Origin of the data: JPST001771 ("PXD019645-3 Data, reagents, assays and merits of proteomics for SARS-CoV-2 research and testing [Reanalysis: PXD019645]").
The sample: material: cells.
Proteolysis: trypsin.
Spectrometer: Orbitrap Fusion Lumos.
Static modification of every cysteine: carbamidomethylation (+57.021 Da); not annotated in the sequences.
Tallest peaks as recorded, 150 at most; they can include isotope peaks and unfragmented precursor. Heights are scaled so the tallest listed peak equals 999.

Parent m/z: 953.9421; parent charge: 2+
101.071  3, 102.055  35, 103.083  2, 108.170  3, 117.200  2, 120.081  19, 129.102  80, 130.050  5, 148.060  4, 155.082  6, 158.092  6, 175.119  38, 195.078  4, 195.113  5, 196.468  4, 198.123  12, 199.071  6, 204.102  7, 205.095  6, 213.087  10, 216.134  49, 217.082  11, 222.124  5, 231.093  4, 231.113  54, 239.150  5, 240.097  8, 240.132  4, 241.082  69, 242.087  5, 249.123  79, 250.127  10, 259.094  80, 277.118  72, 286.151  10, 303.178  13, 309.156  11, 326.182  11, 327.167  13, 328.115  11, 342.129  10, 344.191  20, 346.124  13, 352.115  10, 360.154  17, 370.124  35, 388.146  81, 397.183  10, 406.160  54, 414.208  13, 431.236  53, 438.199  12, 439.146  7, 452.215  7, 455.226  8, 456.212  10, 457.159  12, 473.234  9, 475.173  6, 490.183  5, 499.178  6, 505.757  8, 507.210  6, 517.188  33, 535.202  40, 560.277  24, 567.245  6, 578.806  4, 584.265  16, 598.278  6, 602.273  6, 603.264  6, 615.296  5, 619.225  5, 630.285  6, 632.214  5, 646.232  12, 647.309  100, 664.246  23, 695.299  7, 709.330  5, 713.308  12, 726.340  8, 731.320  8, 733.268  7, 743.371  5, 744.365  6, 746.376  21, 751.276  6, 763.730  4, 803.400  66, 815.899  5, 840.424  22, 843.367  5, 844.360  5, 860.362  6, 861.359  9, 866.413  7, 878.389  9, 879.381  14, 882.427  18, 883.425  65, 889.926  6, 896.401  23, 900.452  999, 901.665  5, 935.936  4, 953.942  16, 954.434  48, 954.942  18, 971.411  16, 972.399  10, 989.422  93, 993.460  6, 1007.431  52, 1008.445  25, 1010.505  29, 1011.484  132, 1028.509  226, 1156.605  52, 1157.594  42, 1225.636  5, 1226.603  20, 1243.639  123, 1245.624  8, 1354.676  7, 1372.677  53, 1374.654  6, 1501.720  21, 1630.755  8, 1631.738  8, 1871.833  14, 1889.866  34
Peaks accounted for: 175.119 -> y1 +R, 303.178 -> y2 +Q, 431.236 -> y3 +Q, 560.277 -> y4 +E, 647.309 -> y5 +S, 746.376 -> y6 +V, 803.400 -> y7 +G, 900.452 -> y8 +P, 1028.509 -> y9 +Q, 1156.605 -> y10 +K, 578.806 -> y10++, 1243.639 -> y11 +S, 1372.677 -> y12 +E, 1501.720 -> y13 +E, 1630.755 -> y14 +E, 277.118 -> b2 +EF, 406.160 -> b3 +E, 535.202 -> b4 +E, 664.246 -> b5 +E, 751.276 -> b6 +S, 1007.431 -> b8 +KQ, 158.092 -> y1-NH3, 286.151 -> y2-NH3, 414.208 -> y3-NH3, 630.285 -> y5-NH3, 883.425 -> y8-NH3, 1010.505 -> y9-H2O, 1011.484 -> y9-NH3, 505.757 -> y9-H2O++, 1225.636 -> y11-H2O, 1226.603 -> y11-NH3, 1354.676 -> y12-H2O, 388.146 -> b3-H2O, 517.188 -> b4-H2O, 646.232 -> b5-H2O, 733.268 -> b6-H2O, 861.359 -> b7-H2O, 989.422 -> b8-H2O, 102.055 -> a1, 249.123 -> a2, 507.210 -> a4, 953.942 -> p++, 155.082 -> int(PG), 198.123 -> int(SK-H2O), 199.071 -> int(ES-H2O), 216.134 -> int(SK), 217.082 -> int(ES), 241.082 -> int(EE-H2O), 259.094 -> int(EE), 326.182 -> int(SKQ-H2O), 328.115 -> int(EES-H2O), 344.191 -> int(SKQ), 346.124 -> int(EES), 473.234 -> int(ESKQ), 598.278 -> int(PGVSEQ), 101.071 -> immonium Q, 120.081 -> immonium F, 242.087 -> int(EE-H2O) iso1, 250.127 -> a2 iso1
Peptide: EFEEESKQPGVSEQQR 0.99
Modified residues: none
Precursor error: -0.4 ppm
Neutral mass: 1905.870 Da